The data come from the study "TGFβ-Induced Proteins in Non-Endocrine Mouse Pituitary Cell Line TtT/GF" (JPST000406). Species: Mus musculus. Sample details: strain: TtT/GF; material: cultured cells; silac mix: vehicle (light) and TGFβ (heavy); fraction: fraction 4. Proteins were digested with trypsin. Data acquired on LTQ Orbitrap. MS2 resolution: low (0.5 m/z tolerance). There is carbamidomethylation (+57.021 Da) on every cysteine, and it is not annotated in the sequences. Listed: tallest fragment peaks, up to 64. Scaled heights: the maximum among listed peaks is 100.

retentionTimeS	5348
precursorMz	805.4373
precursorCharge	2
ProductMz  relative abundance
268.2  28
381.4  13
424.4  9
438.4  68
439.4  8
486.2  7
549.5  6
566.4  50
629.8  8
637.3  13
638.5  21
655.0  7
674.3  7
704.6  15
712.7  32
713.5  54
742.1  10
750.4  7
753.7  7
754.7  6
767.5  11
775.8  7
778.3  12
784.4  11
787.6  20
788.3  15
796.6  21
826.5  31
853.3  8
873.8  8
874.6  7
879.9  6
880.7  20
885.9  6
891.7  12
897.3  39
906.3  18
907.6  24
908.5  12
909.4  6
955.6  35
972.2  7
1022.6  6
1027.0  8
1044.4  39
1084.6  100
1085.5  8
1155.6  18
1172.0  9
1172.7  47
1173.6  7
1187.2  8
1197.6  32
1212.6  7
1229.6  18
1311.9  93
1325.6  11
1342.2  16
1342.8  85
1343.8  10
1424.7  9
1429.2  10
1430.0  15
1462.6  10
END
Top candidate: NAINIEELFQGISR(+6)
Estimated confidence: very strong
Competing matches: nothing close
Formula: C64[13C]6H114N20O23; Share of listed intensity explained: 70%; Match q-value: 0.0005; Protein match: Ras-related protein Rab-31 (Rab31, Q921E2); Taxon: Mus musculus; Neutral mass: 1608.860 Da; Residues whose order the peaks leave open: N1-A2
Fragment assignments:
y2 +SR(+6): 268.2
y3 +I: 381.4
y4 +G: 438.4
y5 +Q: 566.4
y6 +F: 713.5
y7 +L: 826.5
y8 +E: 955.6
y9 +E: 1084.6
y10 +I: 1197.6
y11 +N: 1311.9
y12 +I: 1424.7
b7: 784.4
b8 +L: 897.3
b9 +F: 1044.4
b10 +Q: 1172.7
b11 +G: 1229.6
b12 +I: 1342.8
b13 +S: 1430.0
y5-NH3: 549.5
b6-H2O: 637.3
b6-NH3: 638.5
b7-NH3: 767.5
b10-NH3: 1155.6
b11-NH3: 1212.6
precursor-H2O^2: 796.6
y4 M+1: 439.4
y9 M+1: 1085.5
b10 M+1: 1173.6
b12 M+1: 1343.8